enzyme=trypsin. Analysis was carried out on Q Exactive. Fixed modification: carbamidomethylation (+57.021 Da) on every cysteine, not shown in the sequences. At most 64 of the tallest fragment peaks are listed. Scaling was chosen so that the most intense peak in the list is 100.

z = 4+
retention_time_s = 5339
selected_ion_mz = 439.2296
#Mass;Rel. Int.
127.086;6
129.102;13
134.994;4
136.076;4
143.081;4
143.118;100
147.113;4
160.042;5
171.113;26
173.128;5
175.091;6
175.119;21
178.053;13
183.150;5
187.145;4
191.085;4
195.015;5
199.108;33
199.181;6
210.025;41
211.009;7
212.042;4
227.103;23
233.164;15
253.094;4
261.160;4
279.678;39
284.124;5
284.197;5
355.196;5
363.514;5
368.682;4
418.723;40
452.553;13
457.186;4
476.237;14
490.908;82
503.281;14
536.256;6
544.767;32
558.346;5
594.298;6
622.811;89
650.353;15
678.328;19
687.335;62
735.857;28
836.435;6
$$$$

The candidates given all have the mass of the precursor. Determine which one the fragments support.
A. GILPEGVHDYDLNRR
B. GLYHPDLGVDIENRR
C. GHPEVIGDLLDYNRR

A = GILPEGVHDYDLNRR. Matched fragment ions of the b and y series: 15 for A, 2 for B and 3 for C.

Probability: 99%
Assignments: 143.118 a2; 622.811 y10²⁺; 490.908 y12³⁺; 687.335 y11²⁺; 418.723 y6²⁺; 279.678 y4²⁺; 199.108 int PE-CO; 544.767 y8²⁺; 735.857 y12²⁺; 171.113 b2; 227.103 int PE; 175.119 y1; 678.328 y11-H2O²⁺; 476.237 y7²⁺; 594.298 y9²⁺; 836.435 y6; 536.256 y8-NH3²⁺; 284.124 int PEG; 558.346 y4; 363.514 y8³⁺; 284.197 b3; 253.094 int HD; 136.076 Imm-Y